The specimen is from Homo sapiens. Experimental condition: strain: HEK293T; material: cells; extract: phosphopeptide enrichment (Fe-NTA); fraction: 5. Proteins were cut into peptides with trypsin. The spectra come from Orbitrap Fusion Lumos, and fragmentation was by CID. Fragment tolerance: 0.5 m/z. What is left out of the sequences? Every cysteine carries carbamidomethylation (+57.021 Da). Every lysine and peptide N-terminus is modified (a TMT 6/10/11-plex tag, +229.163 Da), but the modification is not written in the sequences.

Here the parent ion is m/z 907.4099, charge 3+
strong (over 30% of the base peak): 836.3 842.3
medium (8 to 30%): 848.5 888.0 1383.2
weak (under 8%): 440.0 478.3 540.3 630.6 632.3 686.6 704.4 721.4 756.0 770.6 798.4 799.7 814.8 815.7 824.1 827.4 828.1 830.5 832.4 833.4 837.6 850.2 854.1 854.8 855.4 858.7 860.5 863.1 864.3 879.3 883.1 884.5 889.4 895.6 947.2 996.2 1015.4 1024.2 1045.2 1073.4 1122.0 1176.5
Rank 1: LSTTPS[Phospho]PTSS[Phospho]LHEDGVEDFRR (confidence 0.40); or LSTTPSPTS[Phospho]S[Phospho]LHEDGVEDFRR (confidence 0.25); or LSTTPSPT[Phospho]SS[Phospho]LHEDGVEDFRR (confidence 0.05); or LSTTPS[Phospho]PTS[Phospho]SLHEDGVEDFRR (confidence 0.05); or something unlisted (confidence 0.25)
Too few site-determining ions to place the modification firmly.
Neutral mass: 2719.208 Da
Assignments (best match): 440.0 -> y7++, 630.6 -> y10++, 632.3 -> b4, 798.4 -> b6-H3PO4, 799.7 -> b12++, 860.5 -> y7-H2O, 895.6 -> b7-H3PO4